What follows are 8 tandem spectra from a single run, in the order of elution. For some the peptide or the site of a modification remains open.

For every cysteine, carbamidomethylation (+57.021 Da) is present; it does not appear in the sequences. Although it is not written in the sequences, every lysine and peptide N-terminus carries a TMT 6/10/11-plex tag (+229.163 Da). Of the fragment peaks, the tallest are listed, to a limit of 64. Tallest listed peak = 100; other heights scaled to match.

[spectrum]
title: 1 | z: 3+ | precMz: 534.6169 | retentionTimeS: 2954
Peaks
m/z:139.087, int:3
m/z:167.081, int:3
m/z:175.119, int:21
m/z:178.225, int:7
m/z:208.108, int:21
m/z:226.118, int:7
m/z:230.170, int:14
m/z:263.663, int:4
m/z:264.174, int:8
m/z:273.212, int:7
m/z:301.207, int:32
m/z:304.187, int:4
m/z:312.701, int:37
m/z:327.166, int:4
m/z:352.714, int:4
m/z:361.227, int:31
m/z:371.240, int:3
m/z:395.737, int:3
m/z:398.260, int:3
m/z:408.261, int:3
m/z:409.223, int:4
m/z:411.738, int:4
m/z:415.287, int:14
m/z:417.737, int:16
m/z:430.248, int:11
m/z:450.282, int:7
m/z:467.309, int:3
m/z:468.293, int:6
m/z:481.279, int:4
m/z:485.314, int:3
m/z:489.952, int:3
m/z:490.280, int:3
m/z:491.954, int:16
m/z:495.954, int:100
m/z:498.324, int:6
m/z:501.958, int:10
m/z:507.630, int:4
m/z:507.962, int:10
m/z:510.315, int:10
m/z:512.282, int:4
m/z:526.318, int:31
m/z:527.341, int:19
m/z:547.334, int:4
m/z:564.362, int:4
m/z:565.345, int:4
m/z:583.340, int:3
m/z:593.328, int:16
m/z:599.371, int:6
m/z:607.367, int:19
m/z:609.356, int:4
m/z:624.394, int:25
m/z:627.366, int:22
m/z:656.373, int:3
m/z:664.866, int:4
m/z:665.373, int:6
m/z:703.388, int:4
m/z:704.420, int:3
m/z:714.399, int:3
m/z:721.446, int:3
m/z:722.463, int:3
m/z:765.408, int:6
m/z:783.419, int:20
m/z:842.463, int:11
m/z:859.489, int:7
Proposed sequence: APQTSS(+79.97)PPPVRR [confident, 99%]
Assigned peaks: 175.119 [y1], 527.341 [y4], 264.174 [y4(2+)], 624.394 [y5], 312.701 [y5(2+)], 721.446 [y6], 361.227 [y6(2+)], 301.207 [b1], 398.260 [b2], 526.318 [b3], 627.366 [b4], 714.399 [b5], 510.315 [y4-17], 607.367 [y5-17], 304.187 [y5-17(2+)], 704.420 [y6-17], 352.714 [y6-17(2+)], 395.737 [y7-98(2+)], 609.356 [b4-18], 783.419 [b6-98], 665.373 [b11-98(2+)], 273.212 [a1], 498.324 [a3], 599.371 [a4], 501.958 [parent-98(3+)], 226.118 [internal PQ], 327.166 [internal PQT], 450.282 [internal PPVR], 547.334 [internal PPPVR], 230.170 [tag ion]

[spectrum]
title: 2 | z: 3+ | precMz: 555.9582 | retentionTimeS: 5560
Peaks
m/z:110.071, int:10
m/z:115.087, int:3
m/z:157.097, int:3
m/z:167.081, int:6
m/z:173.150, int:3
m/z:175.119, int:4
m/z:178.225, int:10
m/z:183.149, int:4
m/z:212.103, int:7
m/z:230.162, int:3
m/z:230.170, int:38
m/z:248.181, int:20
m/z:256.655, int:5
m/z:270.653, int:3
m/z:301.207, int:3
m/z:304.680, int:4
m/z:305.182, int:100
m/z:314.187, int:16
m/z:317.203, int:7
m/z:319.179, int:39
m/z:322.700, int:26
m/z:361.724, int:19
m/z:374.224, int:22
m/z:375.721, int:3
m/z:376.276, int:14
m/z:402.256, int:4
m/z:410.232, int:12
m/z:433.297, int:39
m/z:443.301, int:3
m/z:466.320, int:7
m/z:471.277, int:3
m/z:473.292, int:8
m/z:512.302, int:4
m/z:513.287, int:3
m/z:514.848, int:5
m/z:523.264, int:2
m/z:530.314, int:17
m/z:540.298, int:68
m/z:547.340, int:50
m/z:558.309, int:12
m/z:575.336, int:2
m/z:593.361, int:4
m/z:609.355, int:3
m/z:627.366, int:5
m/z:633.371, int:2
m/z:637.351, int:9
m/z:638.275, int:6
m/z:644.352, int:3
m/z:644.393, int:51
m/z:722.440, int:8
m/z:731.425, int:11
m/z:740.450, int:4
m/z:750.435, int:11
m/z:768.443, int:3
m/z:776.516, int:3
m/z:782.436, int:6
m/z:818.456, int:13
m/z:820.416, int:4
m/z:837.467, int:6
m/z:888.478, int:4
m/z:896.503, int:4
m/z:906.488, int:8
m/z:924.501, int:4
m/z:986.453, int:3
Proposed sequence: SGPS(+79.97)PLSSPNGK [confident, 99%]
Assigned peaks: 376.276 [y1], 433.297 [y2], 547.340 [y3], 644.393 [y4], 322.700 [y4(2+)], 731.425 [y5], 818.456 [y6], 317.203 [b1], 374.224 [b2], 471.277 [b3], 638.275 [b4], 530.314 [y3-17], 627.366 [y4-17], 314.187 [y4-17(2+)], 540.298 [b4-98], 637.351 [b5-98], 750.435 [b6-98], 837.467 [b7-98], 924.501 [b8-98], 212.103 [internal PN], 230.170 [tag ion]

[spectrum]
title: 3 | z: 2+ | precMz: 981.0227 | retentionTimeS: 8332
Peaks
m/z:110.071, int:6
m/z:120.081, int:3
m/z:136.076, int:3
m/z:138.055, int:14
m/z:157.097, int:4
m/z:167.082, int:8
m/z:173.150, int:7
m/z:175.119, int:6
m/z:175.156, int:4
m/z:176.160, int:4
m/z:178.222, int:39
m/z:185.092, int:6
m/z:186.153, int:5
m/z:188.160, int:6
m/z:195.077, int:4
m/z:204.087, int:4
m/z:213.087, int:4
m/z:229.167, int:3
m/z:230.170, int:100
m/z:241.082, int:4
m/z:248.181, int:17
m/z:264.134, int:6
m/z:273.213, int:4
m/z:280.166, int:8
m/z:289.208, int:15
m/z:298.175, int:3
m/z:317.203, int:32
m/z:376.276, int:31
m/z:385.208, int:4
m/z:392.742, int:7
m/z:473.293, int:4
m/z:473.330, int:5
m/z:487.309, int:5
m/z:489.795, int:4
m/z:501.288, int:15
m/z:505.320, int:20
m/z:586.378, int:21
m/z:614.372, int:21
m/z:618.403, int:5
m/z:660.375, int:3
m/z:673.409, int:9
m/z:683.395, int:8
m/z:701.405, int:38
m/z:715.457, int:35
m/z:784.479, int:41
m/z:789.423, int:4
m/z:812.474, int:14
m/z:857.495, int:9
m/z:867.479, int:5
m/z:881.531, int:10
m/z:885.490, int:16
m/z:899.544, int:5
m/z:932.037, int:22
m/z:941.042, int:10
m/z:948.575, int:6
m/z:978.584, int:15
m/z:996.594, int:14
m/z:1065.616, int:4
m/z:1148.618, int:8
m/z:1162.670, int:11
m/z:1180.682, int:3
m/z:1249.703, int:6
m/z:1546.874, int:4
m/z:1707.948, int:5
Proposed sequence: SPSLSPSPPS(+79.97)PIEK [probable, 95%]
Assigned peaks: 376.276 [y1], 505.320 [y2], 618.403 [y3], 715.457 [y4], 317.203 [b1], 501.288 [b3], 614.372 [b4], 701.405 [b5], 885.490 [b7], 487.309 [y2-18], 784.479 [y5-98], 881.531 [y6-98], 978.584 [y7-98], 489.795 [y7-98(2+)], 1065.616 [y8-98], 1162.670 [y9-98], 1249.703 [y10-98], 1546.874 [y13-98], 683.395 [b5-18], 867.479 [b7-18], 1148.618 [b10-98], 289.208 [a1], 473.293 [a3], 586.378 [a4], 673.409 [a5], 857.495 [a7], 932.037 [parent-98(2+)], 157.097 [internal PS-28], 167.082 [internal PS-18], 185.092 [internal PS], 280.166 [internal PSL-18], 298.175 [internal PSL], 385.208 [internal PSLS], 230.170 [tag ion]

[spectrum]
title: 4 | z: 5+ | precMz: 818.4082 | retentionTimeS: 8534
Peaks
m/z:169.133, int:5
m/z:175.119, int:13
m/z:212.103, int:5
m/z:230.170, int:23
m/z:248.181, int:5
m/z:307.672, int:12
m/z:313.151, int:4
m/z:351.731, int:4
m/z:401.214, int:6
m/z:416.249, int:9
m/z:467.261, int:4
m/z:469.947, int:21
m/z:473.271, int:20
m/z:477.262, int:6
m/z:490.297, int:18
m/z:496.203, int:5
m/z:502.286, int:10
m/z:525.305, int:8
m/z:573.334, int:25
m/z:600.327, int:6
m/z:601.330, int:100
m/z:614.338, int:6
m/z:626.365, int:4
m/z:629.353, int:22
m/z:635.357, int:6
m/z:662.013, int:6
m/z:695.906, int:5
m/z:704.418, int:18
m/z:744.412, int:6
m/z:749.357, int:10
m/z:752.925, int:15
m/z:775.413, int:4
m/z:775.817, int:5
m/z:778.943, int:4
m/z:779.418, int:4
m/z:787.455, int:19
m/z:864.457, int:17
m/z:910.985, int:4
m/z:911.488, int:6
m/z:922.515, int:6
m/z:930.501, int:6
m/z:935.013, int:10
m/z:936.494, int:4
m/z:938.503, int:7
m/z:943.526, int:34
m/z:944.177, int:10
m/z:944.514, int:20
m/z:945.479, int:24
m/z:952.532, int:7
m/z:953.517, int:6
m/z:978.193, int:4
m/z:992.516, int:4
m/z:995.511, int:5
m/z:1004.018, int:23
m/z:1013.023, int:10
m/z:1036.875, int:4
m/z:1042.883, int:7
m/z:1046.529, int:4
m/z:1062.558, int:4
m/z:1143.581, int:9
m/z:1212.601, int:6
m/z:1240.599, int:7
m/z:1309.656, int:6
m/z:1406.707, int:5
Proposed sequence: WGQPPS(+79.97)PTPVPRPPDADPNTPS(+79.97)PKPLEGRPER [likely, 70%]; else WGQPPSPT(+79.97)PVPRPPDADPNTPS(+79.97)PKPLEGRPER [unlikely, 15%]; else other [unlikely, 15%]
The doubt is over which residue is modified.
Assigned peaks for the first candidate: 175.119 [y1], 401.214 [y3], 614.338 [y5], 307.672 [y5(2+)], 953.517 [y8], 477.262 [y8(2+)], 704.418 [y10(2+)], 469.947 [y10(3+)], 992.516 [y15(2+)], 662.013 [y15(3+)], 416.249 [b1], 473.271 [b2], 601.330 [b3], 936.494 [y8-17], 695.906 [y10-17(2+)], 787.455 [y12-98(2+)], 943.526 [y15-98(2+)], 1309.656 [y21-17(2+)], 864.457 [b6-98], 1062.558 [b8-98], 910.985 [b15-98(2+)], 1004.018 [b17-98(2+)], 573.334 [a3], 212.103 [internal PN], 313.151 [internal PNT], 496.203 [internal PPDAD], 230.170 [tag ion], 911.488 [b15-98(2+) M+1]

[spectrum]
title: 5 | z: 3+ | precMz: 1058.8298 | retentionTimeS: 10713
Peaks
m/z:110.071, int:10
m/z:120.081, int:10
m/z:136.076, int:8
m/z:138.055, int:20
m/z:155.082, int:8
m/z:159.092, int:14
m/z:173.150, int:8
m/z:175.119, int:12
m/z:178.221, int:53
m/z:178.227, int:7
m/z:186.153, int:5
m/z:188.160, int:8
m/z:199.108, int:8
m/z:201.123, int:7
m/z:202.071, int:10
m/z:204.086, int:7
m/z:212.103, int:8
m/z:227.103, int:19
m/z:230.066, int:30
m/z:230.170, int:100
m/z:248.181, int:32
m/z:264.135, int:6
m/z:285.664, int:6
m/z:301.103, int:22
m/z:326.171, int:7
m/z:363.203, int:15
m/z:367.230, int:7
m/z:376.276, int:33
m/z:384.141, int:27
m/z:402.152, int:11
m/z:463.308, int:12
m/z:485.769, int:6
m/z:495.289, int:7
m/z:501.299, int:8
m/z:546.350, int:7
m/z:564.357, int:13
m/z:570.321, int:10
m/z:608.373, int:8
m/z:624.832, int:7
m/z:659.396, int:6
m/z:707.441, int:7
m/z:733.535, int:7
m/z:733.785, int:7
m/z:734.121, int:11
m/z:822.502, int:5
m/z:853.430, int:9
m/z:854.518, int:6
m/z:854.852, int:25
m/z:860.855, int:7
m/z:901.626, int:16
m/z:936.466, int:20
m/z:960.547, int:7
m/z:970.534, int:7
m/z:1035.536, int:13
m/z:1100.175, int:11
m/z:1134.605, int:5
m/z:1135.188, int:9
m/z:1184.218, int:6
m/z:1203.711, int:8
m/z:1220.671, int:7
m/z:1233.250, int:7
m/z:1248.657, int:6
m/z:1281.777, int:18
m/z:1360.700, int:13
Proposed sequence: RDSFIGT(+79.97)PYWM(+15.99)APEVVM(+15.99)CETSK [possible, 45%]; else RDS(+79.97)FIGTPYWM(+15.99)APEVVM(+15.99)CETSK [possible, 40%]
The doubt is over which residue is modified.
Assigned peaks for the first candidate: 376.276 [y1], 463.308 [y2], 564.357 [y3], 853.430 [y5], 501.299 [b2], 546.350 [y3-18], 936.466 [y6-64], 1035.536 [y7-64], 1134.605 [y8-64], 1360.700 [y10-64], 570.321 [b3-18], 285.664 [b3-18(2+)], 1248.657 [b9-98], 624.832 [b9-98(2+)], 120.081 [imm. F], 136.076 [imm. Y], 159.092 [imm. W], 230.170 [tag ion]

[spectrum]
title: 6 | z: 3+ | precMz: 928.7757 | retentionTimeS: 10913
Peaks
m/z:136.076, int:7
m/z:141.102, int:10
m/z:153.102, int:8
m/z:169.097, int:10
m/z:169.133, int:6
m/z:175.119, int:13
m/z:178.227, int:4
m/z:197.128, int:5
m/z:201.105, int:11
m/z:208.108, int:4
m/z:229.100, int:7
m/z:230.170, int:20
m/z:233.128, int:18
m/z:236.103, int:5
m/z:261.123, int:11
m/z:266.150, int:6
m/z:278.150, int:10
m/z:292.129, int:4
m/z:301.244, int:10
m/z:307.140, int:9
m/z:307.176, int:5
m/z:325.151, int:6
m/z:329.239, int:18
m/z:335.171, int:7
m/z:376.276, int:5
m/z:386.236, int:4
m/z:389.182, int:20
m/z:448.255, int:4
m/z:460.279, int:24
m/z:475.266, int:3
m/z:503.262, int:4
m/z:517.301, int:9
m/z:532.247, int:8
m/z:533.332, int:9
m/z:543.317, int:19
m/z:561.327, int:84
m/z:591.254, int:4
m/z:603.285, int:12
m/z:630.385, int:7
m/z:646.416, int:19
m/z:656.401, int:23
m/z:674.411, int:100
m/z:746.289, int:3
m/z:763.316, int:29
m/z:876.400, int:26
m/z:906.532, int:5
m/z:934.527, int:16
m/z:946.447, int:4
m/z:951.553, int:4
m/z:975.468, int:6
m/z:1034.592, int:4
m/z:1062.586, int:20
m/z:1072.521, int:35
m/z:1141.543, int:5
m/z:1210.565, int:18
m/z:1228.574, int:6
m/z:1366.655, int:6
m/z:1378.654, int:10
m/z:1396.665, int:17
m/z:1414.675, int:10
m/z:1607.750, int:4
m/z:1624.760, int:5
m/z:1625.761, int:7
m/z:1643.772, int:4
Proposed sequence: VMTIPYQPMPASS(+79.97)PVICAGGQDR [probable, 90%]; else VMTIPYQPMPAS(+79.97)SPVICAGGQDR [unlikely, 5%]
The doubt is over which residue is modified.
Assigned peaks for the first candidate: 175.119 [y1], 532.247 [y5], 603.285 [y6], 763.316 [y7], 876.400 [y8], 975.468 [y9], 1072.521 [y10], 329.239 [b1], 460.279 [b2], 561.327 [b3], 674.411 [b4], 934.527 [b6], 1062.586 [b7], 746.289 [y7-17], 1141.543 [y11-98], 1228.574 [y12-98], 1396.665 [y14-98], 1624.760 [y16-98], 543.317 [b3-18], 656.401 [b4-18], 301.244 [a1], 533.332 [a3], 646.416 [a4], 906.532 [a6], 1034.592 [a7], 141.102 [internal PA-28], 169.097 [internal PA], 169.133 [internal PV-28], 197.128 [internal PV], 201.105 [internal PM-28], 229.100 [internal PM], 233.128 [internal PY-28], 261.123 [internal PY], 292.129 [internal YQ], 389.182 [internal PYQ], 136.076 [imm. Y], 230.170 [tag ion], 1625.761 [y16-98 M+1]

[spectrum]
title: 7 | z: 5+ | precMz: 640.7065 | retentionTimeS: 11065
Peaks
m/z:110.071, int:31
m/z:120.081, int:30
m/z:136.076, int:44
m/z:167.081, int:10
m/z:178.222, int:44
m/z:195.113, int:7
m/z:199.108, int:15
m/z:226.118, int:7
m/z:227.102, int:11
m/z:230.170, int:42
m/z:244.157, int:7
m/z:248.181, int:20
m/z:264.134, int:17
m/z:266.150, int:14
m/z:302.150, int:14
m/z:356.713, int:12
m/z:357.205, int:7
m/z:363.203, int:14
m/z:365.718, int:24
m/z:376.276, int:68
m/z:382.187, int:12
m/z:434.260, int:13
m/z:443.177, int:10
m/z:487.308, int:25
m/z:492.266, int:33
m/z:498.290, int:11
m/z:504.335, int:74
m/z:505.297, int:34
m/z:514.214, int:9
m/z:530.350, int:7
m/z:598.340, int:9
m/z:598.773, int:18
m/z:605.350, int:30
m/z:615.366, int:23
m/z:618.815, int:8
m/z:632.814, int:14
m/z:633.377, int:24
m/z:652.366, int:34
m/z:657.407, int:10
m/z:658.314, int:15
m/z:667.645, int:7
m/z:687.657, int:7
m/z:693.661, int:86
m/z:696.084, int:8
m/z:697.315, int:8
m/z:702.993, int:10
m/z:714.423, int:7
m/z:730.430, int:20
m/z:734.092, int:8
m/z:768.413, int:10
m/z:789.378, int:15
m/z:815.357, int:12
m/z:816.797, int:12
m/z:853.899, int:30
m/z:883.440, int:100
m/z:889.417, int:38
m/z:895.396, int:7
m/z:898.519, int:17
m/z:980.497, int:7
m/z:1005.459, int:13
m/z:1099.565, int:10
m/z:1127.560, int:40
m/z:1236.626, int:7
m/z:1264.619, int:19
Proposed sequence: FDIYDPFHPTDEAYS(+79.97)PPPAPEQK [probable, 95%]
Assigned peaks: 376.276 [y1], 504.335 [y2], 633.377 [y3], 730.430 [y4], 365.718 [y4(2+)], 898.519 [y6], 498.290 [y7(2+)], 492.266 [b2], 605.350 [b3], 768.413 [b4], 883.440 [b5], 980.497 [b6], 1127.560 [b7], 1264.619 [b8], 632.814 [b8(2+)], 789.378 [b11(2+)], 853.899 [b12(2+)], 889.417 [b13(2+)], 487.308 [y2-17], 244.157 [y2-17(2+)], 615.366 [y3-18], 356.713 [y4-18(2+)], 357.205 [y4-17(2+)], 1005.459 [b15-98(2+)], 1099.565 [a7], 1236.626 [a8], 195.113 [internal PP], 199.108 [internal PT], 227.102 [internal PE], 266.150 [internal PPA], 363.203 [internal PPPA], 382.187 [internal PFH], 443.177 [internal PTDE], 514.214 [internal PTDEA], 110.071 [imm. H], 120.081 [imm. F], 136.076 [imm. Y], 230.170 [tag ion]

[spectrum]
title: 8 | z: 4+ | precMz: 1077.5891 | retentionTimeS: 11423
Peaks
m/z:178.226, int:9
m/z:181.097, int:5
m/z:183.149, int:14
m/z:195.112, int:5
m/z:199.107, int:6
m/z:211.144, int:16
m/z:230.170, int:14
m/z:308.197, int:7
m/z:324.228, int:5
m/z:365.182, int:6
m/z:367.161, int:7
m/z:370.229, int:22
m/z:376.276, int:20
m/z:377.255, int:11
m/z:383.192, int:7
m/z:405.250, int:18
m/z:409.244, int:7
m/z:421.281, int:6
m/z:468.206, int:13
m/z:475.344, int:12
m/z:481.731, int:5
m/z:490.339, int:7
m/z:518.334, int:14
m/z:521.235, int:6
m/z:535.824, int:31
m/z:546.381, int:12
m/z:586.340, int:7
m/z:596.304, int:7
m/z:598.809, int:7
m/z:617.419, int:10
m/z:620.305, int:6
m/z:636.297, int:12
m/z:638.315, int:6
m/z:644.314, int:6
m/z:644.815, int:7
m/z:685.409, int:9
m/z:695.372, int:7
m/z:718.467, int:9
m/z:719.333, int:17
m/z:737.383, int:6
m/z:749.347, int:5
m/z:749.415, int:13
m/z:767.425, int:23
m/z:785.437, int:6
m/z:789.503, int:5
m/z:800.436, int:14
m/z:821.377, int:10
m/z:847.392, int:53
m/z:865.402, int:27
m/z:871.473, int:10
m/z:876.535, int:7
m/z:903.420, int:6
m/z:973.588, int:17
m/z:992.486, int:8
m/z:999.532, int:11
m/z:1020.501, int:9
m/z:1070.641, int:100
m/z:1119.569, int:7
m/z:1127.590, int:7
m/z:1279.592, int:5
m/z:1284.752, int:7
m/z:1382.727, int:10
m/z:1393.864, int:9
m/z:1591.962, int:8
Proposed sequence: AS(+79.97)PATQPPPLLPPSTPGPDATVVGSAPTPLLPPSATAAVK [probable, 90%]
Assigned peaks: 376.276 [y1], 475.344 [y2], 546.381 [y3], 617.419 [y4], 718.467 [y5], 789.503 [y6], 876.535 [y7], 973.588 [y8], 1070.641 [y9], 535.824 [y9(2+)], 1393.864 [y12], 1591.962 [y14], 468.206 [b2], 636.297 [b4], 865.402 [b6], 1382.727 [b11], 370.229 [b2-98], 719.333 [b5-18], 767.425 [b6-98], 847.392 [b6-18], 1284.752 [b11-98], 181.097 [internal TP-18], 183.149 [internal PL-28], 195.112 [internal PP], 199.107 [internal TP], 211.144 [internal PL], 308.197 [internal PPL], 324.228 [internal PLL], 367.161 [internal PGPD], 383.192 [internal PPST], 405.250 [internal PPPL], 409.244 [internal PTPL], 421.281 [internal PPLL], 518.334 [internal PPPLL], 230.170 [tag ion]

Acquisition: organism=Mus musculus. Sample conditions: strain: mouse embryonic fibroblasts; material: cells; medium: 25 mM glucose medium; extract: Fe-NTA phosphopeptide enrichment; mixed genotypes: IRE1 knockout and IRE1 knockout with IRE1-HA re-expression. Protein cleavage by trypsin. Acquisition: HCD on Orbitrap Fusion Lumos.